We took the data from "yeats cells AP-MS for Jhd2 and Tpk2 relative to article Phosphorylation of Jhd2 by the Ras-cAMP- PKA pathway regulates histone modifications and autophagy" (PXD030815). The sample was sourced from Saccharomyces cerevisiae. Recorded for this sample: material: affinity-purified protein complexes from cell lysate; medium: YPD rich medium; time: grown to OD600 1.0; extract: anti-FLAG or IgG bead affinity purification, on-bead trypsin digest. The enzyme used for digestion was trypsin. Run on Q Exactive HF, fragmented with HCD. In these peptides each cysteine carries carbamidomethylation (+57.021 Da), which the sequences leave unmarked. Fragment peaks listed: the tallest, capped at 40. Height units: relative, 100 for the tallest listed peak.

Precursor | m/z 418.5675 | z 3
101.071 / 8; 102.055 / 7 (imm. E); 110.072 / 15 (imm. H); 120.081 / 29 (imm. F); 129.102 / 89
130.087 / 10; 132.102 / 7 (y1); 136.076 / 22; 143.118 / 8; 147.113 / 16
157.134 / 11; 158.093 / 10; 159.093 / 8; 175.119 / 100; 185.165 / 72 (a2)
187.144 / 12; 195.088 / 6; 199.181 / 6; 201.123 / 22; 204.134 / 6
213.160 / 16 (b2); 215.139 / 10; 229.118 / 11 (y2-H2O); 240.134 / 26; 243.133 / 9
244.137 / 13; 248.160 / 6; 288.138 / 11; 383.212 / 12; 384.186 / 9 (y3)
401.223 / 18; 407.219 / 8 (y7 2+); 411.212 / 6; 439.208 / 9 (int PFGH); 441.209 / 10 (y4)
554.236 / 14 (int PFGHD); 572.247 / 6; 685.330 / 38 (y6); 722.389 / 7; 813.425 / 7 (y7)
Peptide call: VIVEKPFGHDL
Confidence in the match: 99%
Modifications: none
Molecular formula: C59H92N14O16
Calculated monoisotopic mass: 1252.6816 Da
Error: -0.7 ppm
Cleavages seen: 6 of 10
Protein's organism: Saccharomyces cerevisiae
Peptide ends: one end was not made by the enzyme